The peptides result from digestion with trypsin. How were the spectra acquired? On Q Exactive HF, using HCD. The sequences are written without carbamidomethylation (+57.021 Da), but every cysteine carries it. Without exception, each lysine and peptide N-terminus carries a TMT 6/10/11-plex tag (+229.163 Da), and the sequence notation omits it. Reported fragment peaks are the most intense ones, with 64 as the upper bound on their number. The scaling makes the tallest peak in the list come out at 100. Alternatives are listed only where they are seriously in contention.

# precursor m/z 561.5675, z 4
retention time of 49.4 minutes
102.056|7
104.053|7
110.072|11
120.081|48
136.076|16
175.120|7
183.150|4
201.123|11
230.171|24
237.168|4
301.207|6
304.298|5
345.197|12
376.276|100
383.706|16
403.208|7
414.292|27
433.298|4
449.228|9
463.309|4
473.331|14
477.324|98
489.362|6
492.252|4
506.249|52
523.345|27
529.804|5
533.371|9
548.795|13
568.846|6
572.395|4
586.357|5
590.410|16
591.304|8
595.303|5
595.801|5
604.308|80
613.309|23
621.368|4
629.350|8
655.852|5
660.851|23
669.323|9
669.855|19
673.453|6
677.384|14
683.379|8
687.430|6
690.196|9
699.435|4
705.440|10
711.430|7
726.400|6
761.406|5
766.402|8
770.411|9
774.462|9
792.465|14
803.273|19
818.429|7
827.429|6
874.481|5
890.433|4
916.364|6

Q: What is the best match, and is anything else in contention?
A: N(deam)GGLGHMNITLLSDLTK (prob. 98%)

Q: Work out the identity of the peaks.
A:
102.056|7 n/a
104.053|7 imm M
110.072|11 imm H
120.081|48 n/a
136.076|16 n/a
175.120|7 n/a
183.150|4 n/a
201.123|11 internal LS
230.171|24 intact tag
237.168|4 n/a
301.207|6 n/a
304.298|5 n/a
345.197|12 b1
376.276|100 y1
383.706|16 b6++
403.208|7 n/a
414.292|27 n/a
433.298|4 n/a
449.228|9 b7++
463.309|4 n/a
473.331|14 n/a
477.324|98 y2
489.362|6 n/a
492.252|4 n/a
506.249|52 b8++
523.345|27 n/a
529.804|5 n/a
533.371|9 n/a
548.795|13 n/a
568.846|6 n/a
572.395|4 y3-H2O
586.357|5 n/a
590.410|16 y3
591.304|8 n/a
595.303|5 n/a
595.801|5 n/a
604.308|80 b10-H2O++
613.309|23 b10++
621.368|4 n/a
629.350|8 b5
655.852|5 n/a
660.851|23 b11-H2O++
669.323|9 n/a
669.855|19 b11++
673.453|6 n/a
677.384|14 n/a
683.379|8 n/a
687.430|6 y4-H2O
690.196|9 n/a
699.435|4 n/a
705.440|10 y4
711.430|7 n/a
726.400|6 b12++
761.406|5 b13-NH3++
766.402|8 b6
770.411|9 n/a
774.462|9 y5-H2O
792.465|14 y5
803.273|19 n/a
818.429|7 b14-H2O++
827.429|6 b14++
874.481|5 n/a
890.433|4 n/a
916.364|6 n/a

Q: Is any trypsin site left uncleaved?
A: Count: 0.

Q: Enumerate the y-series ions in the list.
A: y1, y2, y3, y4 and y5.

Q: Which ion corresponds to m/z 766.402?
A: The peak at m/z 766.402 belongs to b6, i.e. the first 6 residues (NGGLGH), charge 1+.